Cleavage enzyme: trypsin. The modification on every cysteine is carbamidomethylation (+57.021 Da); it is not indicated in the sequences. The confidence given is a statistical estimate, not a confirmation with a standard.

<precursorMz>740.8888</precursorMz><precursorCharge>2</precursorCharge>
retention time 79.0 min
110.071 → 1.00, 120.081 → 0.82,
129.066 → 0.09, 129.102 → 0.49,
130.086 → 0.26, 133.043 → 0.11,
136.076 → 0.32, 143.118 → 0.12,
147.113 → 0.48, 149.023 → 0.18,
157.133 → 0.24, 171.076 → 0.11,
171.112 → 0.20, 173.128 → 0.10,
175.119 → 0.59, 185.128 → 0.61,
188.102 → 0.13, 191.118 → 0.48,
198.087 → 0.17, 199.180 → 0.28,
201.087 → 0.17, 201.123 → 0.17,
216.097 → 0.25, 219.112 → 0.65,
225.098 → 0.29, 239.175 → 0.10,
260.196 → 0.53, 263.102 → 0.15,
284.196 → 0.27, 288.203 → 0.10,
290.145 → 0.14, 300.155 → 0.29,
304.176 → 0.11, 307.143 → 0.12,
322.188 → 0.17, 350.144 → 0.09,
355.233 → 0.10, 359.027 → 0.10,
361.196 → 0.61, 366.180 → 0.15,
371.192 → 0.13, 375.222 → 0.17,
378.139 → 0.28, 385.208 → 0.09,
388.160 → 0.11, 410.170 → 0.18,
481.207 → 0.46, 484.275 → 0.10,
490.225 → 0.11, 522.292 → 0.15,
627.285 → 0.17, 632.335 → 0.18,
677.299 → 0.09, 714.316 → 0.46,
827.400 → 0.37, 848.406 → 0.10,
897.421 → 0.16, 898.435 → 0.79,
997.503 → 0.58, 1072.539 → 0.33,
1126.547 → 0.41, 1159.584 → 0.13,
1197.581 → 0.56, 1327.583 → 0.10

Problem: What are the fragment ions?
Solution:
- y1 +R, 175.119
- y2 +D, 290.145
- y4 +AE, 490.225
- y5 +H, 627.285
- y6 +S, 714.316
- y7 +L, 827.400
- y8 +A, 898.435
- y9 +V, 997.503
- y10 +E, 1126.547
- y11 +A, 1197.581
- b2 +LA, 185.128
- b3 +V, 284.196
- b4 +A, 355.233
- b5 +E, 484.275
- a2, 157.133
- internal VAE, 300.155
- internal AVAE, 371.192
- imm H, 110.071

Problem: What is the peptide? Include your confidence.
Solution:
- LAVAEVALSHAEDR (99%)

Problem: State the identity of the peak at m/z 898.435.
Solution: m/z 898.435 = y8; the last 8 residues (ALSHAEDR), charge 1+.

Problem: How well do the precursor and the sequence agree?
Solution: The error is -3.4 ppm, given a calculated m/z of 740.8914.

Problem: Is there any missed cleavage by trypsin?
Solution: Zero missed sites.